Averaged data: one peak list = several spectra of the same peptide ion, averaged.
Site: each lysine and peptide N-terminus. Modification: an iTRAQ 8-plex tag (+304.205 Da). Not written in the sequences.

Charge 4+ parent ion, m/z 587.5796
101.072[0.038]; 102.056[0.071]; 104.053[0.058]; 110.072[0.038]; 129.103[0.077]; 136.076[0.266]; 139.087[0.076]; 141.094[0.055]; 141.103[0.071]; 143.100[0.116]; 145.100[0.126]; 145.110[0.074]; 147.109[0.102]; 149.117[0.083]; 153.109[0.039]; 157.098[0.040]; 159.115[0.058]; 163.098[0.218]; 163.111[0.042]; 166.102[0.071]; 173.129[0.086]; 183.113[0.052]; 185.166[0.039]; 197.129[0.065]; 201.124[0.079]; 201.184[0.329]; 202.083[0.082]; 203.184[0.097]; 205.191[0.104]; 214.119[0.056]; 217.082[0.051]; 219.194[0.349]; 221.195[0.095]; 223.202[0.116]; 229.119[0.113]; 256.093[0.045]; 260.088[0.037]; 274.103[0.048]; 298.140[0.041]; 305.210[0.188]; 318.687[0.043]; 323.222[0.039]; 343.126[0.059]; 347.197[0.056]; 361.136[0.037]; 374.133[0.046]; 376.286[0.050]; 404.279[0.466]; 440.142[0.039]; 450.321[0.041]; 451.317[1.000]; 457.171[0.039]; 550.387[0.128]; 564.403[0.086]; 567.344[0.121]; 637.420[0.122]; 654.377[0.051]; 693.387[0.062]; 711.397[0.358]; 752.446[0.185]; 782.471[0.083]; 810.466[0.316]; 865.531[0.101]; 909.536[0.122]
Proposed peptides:
#1 VYSGVVNSGDTVLN[+0.9840]SVK (99%)
Molecular formula: C89[13C]14H171N25[15N]2O34; Calculated monoisotopic mass: 2346.2892 Da; Cleavages seen: 11 of 16; Taxon: Escherichia coli
Annotated peaks: internal-GV-CO (129.103), imm(Y) (136.076), internal-GV (157.098), internal-TV-CO (173.129), internal-TV-H2O (183.113), internal-TV (201.124), internal-NS (202.083), internal-VN (214.119), internal-DT (217.082), internal-LN[+0.9840] (229.119), internal-GDT-H2O (256.093), internal-SGD (260.088), internal-GDT (274.103), cleaved tag (305.210), internal-SGDT (361.136), internal-NSGD (374.133), a1 (376.286), b1 (404.279), y1 (451.317), y2 (550.387), b2 (567.344), y3 (637.420), b3 (654.377), b4-H2O (693.387), b4 (711.397), y4 (752.446), a5 (782.471), b5 (810.466), y5 (865.531), b6 (909.536)

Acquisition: Taxon: Escherichia coli. Fragmentation technique: HCD.